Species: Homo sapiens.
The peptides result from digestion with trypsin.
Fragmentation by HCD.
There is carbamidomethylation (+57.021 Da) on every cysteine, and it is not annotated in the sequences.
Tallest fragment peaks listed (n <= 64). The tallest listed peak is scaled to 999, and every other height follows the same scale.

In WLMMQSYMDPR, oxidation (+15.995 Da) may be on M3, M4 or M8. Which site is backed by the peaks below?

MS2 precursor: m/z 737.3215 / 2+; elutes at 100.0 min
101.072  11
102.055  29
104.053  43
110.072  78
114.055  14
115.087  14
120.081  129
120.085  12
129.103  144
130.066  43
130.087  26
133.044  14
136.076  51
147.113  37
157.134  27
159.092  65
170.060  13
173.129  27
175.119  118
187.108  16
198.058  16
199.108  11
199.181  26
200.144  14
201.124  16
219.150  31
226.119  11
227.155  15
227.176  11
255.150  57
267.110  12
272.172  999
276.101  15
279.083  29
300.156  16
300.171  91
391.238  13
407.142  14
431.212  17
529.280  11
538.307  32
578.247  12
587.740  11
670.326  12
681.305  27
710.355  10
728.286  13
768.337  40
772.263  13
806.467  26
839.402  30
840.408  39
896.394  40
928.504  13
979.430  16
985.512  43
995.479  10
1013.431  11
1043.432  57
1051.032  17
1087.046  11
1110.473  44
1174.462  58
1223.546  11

b3 at 431.212 and y8 at 1043.432 will fit M4 but will not fit M3. The observation of y5 at 681.305, y6 at 768.337 and y7 at 896.394 is consistent with M4 and inconsistent with M8. With the modification at M4, the peptide reads WLMM[Oxidation]QSYMDPR.

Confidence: 99%
Labelled peaks: 175.12 y1, 272.17 y2, 681.31 y5, 768.34 y6, 896.39 y7, 1043.43 y8, 1174.46 y9, 587.74 y9^2+, 300.17 b2, 431.21 b3, 578.25 b4, 979.43 y8-CH4SO, 1110.47 y9-CH4SO, 276.10 M[Oxidation]Q internal, 279.08 MM[Oxidation] internal, 407.14 MM[Oxidation]Q internal, 101.07 imm(Q), 104.05 imm(M), 136.08 imm(Y), 159.09 imm(W)